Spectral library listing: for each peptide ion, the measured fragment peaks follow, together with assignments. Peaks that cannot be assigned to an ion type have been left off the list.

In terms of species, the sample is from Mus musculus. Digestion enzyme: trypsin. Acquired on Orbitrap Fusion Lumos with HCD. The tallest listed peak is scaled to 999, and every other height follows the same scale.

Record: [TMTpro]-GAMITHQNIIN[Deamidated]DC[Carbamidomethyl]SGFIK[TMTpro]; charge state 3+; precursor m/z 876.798
110.07 395 H immonium
239.11 91 int TH
243.11 86 int QN
266.12 91 int HQ
305.21 125 intact tag
433.27 152 b2
449.25 123 b6-H2O²⁺
451.32 633 y1
458.26 207 b6²⁺
522.29 530 b7²⁺
564.31 299 b3
564.40 270 y2
579.31 999 b8²⁺
635.85 318 b9²⁺
677.40 384 b4
711.47 95 y3
760.44 198 b5-H2O
768.50 271 y4
778.45 642 b5
807.41 82 b12²⁺
855.52 190 y5
915.50 115 b6
1245.60 230 y8
1358.69 106 y9
Chance of being right: 98%

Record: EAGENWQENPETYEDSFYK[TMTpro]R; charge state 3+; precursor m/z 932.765
102.05 141 a1
159.09 313 W immonium
175.12 196 y1
183.08 179 b2-H2O
187.07 264 int GE
212.10 155 int NP
227.10 155 int PE
258.11 179 b3
283.10 156 int GEN-H2O
301.11 181 int GEN
341.15 120 int ENP
483.18 131 b5-H2O
484.17 125 b5-NH3
502.80 342 y5²⁺
590.40 110 y2-NH3
669.26 182 b6-H2O
687.27 100 b6
756.89 195 y9²⁺
860.93 107 y11-H2O²⁺
869.93 999 y11²⁺
917.95 124 y12-H2O²⁺
926.95 299 y12²⁺
982.47 113 y13-H2O²⁺
991.48 207 y13²⁺
1004.58 232 y5
1047.00 176 y14-NH3²⁺
1119.61 108 y6
1411.72 104 y8
1512.75 107 y9
1738.86 183 y11
Chance of being right: 99%

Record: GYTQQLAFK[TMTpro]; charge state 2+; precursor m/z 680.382
101.07 63 Q immonium
136.08 169 Y immonium
193.10 269 a2
221.09 160 b2
304.13 153 b3-H2O
305.21 113 intact tag
322.14 99 b3
358.17 110 int TQQ
432.19 122 b4-H2O
451.32 688 y1
598.39 840 y2
669.43 999 y3
782.51 425 y4
893.55 109 y5-NH3
910.57 153 y5
Chance of being right: 99%